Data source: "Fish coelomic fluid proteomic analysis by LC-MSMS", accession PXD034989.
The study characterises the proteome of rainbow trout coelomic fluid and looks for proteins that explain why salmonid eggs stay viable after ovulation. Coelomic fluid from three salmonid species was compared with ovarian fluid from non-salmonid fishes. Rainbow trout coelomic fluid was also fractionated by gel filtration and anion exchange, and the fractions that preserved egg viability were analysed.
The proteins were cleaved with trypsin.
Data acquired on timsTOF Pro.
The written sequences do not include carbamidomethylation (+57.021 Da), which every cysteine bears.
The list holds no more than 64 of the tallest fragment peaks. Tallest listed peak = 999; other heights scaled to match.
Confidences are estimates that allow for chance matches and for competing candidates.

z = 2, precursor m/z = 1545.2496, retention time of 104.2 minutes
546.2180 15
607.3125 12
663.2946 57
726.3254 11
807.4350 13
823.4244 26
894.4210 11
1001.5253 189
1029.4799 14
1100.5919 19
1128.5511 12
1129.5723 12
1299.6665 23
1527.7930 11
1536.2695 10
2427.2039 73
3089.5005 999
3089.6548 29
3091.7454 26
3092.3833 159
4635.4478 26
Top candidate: EAEYAVPIQDCSDIAVDIVPPSLEAM[+15.9949]LK
Probability correct: 60%
Other candidates: another sequence or form - 40%
Fragment annotation:
  607.3125 y5
  807.4350 y7
  1001.5253 y9
  1100.5919 y10
  2427.2039 y22
  663.2946 b6
  546.2180 b5-H2O
  1536.2695 parent-H2O++
  3089.5005 parent